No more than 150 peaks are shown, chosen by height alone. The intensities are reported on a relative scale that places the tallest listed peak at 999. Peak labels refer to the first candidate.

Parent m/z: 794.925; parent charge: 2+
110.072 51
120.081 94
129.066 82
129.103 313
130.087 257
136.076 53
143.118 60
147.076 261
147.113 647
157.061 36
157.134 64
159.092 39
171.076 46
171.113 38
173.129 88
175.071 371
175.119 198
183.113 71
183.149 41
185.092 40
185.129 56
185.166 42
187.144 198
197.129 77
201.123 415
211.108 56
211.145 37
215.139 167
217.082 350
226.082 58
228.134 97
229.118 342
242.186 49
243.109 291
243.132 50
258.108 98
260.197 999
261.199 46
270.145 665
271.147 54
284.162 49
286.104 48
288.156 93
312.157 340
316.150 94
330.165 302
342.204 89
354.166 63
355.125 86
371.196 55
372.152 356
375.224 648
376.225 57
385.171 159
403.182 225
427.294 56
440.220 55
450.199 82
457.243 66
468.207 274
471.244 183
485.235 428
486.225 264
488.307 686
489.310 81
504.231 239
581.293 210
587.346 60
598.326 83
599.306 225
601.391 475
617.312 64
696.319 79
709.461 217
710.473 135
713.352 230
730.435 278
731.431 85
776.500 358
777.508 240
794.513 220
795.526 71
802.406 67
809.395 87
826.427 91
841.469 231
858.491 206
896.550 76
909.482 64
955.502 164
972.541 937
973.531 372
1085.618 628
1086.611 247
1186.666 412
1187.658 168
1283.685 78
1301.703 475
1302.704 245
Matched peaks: 147.11: y1, 260.20: y2, 375.22: y3, 488.31: y4, 601.39: y5, 730.44: y6, 858.49: y7, 972.54: y8, 1085.62: y9, 1186.67: y10, 1301.70: y11, 175.07: b2, 288.16: b3, 403.18: b4, 504.23: b5, 617.31: b6, 129.10: y1-H2O, 130.09: y1-NH3, 242.19: y2-H2O, 841.47: y7-NH3, 955.50: y8-NH3, 1283.69: y11-H2O, 157.06: b2-H2O, 270.15: b3-H2O, 385.17: b4-H2O, 486.23: b5-H2O, 599.31: b6-H2O, 713.35: b7-H2O, 147.08: a2, 173.13: int(SL-CO), 183.11: int(SL-H2O), 187.14: int(TL-CO), 197.13: int(TL-H2O), 201.12: int(SL), 215.14: int(TL), 217.08: int(DT), 228.13: int(LN), 229.12: int(LD), 243.11: int(NQ), 243.13: int(EI), 258.11: int(QE), 312.16: int(LDT-H2O), 316.15: int(SLD), 330.17: int(LDT), 342.20: int(ILD), 371.20: int(QEI), 372.15: int(NQE), 457.24: int(TLNQ), 471.24: int(EILD), 485.24: int(LNQE), 261.20: y2 isotope, 271.15: b3-H2O isotope, 376.23: y3 isotope, 489.31: y4 isotope, 1302.70: y11 isotope
Top candidate: SSLDTLNQEILDIK
P(correct): 99%
Elemental formula: C68H117N17O26; Intensity explained: 76%; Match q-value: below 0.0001; Order taken from the database: none

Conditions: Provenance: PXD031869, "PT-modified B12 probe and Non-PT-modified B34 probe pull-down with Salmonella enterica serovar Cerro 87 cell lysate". Organism: Salmonella enterica subsp. enterica serovar Cerro. Protease for the digest: trypsin. Analysis was carried out on Q Exactive.